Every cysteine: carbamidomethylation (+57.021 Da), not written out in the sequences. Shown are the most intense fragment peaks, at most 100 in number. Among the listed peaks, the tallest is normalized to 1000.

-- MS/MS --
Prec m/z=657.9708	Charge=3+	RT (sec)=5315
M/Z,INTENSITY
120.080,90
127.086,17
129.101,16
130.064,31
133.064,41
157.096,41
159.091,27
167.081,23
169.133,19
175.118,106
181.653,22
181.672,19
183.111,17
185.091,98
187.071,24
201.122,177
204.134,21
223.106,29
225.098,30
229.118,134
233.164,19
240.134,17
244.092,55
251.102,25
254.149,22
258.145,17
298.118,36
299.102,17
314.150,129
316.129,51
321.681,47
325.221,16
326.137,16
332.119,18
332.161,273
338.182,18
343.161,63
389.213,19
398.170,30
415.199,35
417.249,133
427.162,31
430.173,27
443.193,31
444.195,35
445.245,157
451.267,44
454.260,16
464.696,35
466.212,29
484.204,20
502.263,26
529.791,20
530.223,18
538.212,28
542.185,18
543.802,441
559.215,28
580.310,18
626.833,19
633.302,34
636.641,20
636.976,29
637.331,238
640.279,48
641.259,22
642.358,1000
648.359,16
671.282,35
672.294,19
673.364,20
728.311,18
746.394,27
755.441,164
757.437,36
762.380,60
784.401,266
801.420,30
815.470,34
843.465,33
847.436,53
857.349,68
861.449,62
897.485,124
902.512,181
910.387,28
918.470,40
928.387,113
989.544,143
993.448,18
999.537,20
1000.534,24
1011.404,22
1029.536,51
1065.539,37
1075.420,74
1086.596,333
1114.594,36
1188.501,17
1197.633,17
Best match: SHLM[+15.9949]GEGEAM[+15.9949]LFGEYIR, near certain, 99%
Mods: oxidation on M4 and oxidation on M10 | Elemental formula: C85H130N22O28S2 | Calculated monoisotopic mass: 1970.8866 Da | Cleavages seen: 12 of 16 | Protein: Polyketide synthase Pks13 (pks13, I6X8D2) | Protein positions: 827-843
Assignments: 784.401 -> y6, 637.331 -> y5, 897.485 -> y7, 928.387 -> b9, 175.118 -> y1, 120.080 -> immonium F, 1075.420 -> b10, 857.349 -> b8, 244.092 -> internal GEG, 451.267 -> y3, 671.282 -> b6, 464.696 -> b9 2+, 225.098 -> b2, 636.976 -> parent-CH4SO 3+ isotope, 538.212 -> b10 2+, 636.641 -> parent-CH4SO 3+, 728.311 -> b7, 338.182 -> b3, 580.310 -> y4, 1188.501 -> b11
Likely interfering peptide: VTGPVVDVEFPR, 2+, precursor 657.86. Ions: 201.122 -> b2, 258.145 -> b3, 762.380 -> y6, 861.449 -> y7, 1114.594 -> y10

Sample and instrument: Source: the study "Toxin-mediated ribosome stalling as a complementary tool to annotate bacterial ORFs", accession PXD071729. The analysed material came from Mycobacterium tuberculosis H37Rv. Proteins were subjected to digestion with trypsin. Mass spectrometer: Orbitrap Eclipse.